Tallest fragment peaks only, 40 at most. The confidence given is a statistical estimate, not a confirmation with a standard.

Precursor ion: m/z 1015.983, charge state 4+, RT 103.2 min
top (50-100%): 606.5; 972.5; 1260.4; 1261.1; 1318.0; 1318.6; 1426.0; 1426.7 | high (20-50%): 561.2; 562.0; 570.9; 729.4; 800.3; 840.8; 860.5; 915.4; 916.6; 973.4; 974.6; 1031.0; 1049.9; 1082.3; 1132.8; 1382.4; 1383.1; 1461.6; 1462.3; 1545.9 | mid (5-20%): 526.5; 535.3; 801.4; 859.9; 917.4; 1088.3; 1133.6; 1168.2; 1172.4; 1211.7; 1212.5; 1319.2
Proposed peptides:
  [TMT6plex]-DSEPAADGPAASEDPSATESDLPNPHVGEVSVLSSGSPR [fairly high, 90%]
Formula: C166[13C]4H267N46[15N]O68 | Explained intensity: 58% | Cleavages seen: 16 of 38 | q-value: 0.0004 | Precursor neutral mass: 4059.903 Da | Order taken from the database: D1-E3, P4-A5, P15-S16, E19-D21, P23-R39
Peak labels:
535.3: b9^2+
561.2: b3
570.9: b10^2+
606.5: b11^2+
729.4: b5
800.3: b6
801.4: b6 iso1
840.8: y25^3+
859.9: y17^2+
915.4: b7
916.6: y18^2+
972.5: b8
973.4: b8 iso1
1082.3: y21^2+
1132.8: y22^2+
1168.2: y23^2+
1172.4: b22^2+
1260.4: y25^2+
1318.0: y26^2+
1382.4: y27^2+
1426.0: y28^2+
1461.6: y29^2+

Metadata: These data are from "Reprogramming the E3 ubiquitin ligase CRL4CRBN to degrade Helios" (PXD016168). Organism of origin: Homo sapiens. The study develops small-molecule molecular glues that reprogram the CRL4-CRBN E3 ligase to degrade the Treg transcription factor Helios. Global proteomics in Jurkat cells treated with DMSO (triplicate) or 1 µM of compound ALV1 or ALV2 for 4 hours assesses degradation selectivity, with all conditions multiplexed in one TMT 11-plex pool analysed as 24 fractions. Experimental condition: run type: fraction series; strain: Jurkat; material: cells; health: T-cell acute lymphoblastic leukemia cell line; time: 4 hours; tmt channels: vehicle (DMSO) x3, ALV1 1 µM, ALV2 1 µM; fraction: 2. Proteolytic enzyme: trypsin. Fragmentation: CID; instrument: Orbitrap Fusion Lumos. Low-resolution MS/MS; allow 0.5 m/z on fragment masses.